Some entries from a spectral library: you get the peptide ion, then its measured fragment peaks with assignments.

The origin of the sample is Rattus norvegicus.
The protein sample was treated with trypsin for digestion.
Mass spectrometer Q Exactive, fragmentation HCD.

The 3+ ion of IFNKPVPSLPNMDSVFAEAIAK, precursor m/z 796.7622
147.11 11 y1
167.08 22 PS-18 internal
169.13 8 PV-28 internal
184.11 15 PN-28 internal
185.09 10 PS internal
197.13 10 PV internal
201.09 6 AE internal
212.10 81 PN internal
218.15 31 y2
226.12 13
233.16 31 a2
243.15 22 NK internal
261.16 19 b2
272.12 8 AEA internal
280.17 17 PSL-18 internal
298.18 14 PSL internal
325.22 7 KPV internal
331.23 15 y3
343.14 17 PNM internal
348.15 8 FAE internal
375.20 14 b3
402.27 26 y4
419.19 17 FAEA internal
439.27 8 NKPV internal
441.14 15
458.17 45 PNMD internal
476.29 8
494.30 11 PVPSL internal
503.30 12 b4
504.29 7
510.16 7
527.19 7
528.18 8
531.31 19 y5
540.31 7
545.20 10 PNMDS internal
586.33 9
602.35 36 y6
622.39 13
626.26 8
687.38 7
688.33 10 y13-17^2+
696.84 45 y13^2+
699.42 41 b6
720.31 8
736.44 15
749.42 94 y7
800.47 23
848.49 26 y8
865.49 19 b8-18
883.50 35 b8
935.52 51 y9
968.59 16 a9
978.58 12 b9-18
979.57 14 b9-17
991.42 7
996.59 100 b9
1050.54 63 y10
1062.45 10
1181.59 38 y11
1207.68 10 b11
1295.63 28 y12
1375.66 8 y13-17
1392.68 42 y13
Probability correct: 99%

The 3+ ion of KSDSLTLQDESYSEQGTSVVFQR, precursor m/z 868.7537
175.12 27 y1
199.07 8 ES-18 internal
217.08 16 ES internal
223.11 7 SY-28 internal
240.10 7
245.08 6 DE internal
251.10 7 SY internal
300.79 7
303.18 19 y2
314.10 7
320.12 29
331.16 6 b3
345.14 6 SEQ internal
360.10 9
450.25 56 y3
471.29 20
486.22 6 LQDE internal
513.27 9 b5-18
531.28 19 b5
549.31 51 y4
603.31 7
614.32 9 b6-18
632.32 19 b6
648.38 20 y5
727.39 8 b7-18
735.41 41 y6
745.41 24 b7
789.39 10
832.38 6
836.47 29 y7
873.47 20 b8
875.48 13 y8-18
876.46 7 y8-17
893.48 100 y8
902.47 8
973.51 8
986.51 7
987.50 11
988.50 20 b9
1003.52 8 y9-18
1004.52 18 y9-17
1021.55 46 y9
1060.54 16
1063.46 15
1100.57 9
1117.54 17 b10
1131.57 8
1134.49 12
1150.58 24 y10
1186.55 21 b11-18
1204.57 29 b11
1205.54 23
1218.61 12
1219.59 13 y11-18
1237.61 35 y11
1277.58 7
1305.64 15
1349.62 6 b12-18
1367.64 15 b12
1368.62 8
1400.68 6 y12
1436.64 6 b13-18
1454.65 7 b13
1583.69 10 b14
Probability correct: 99%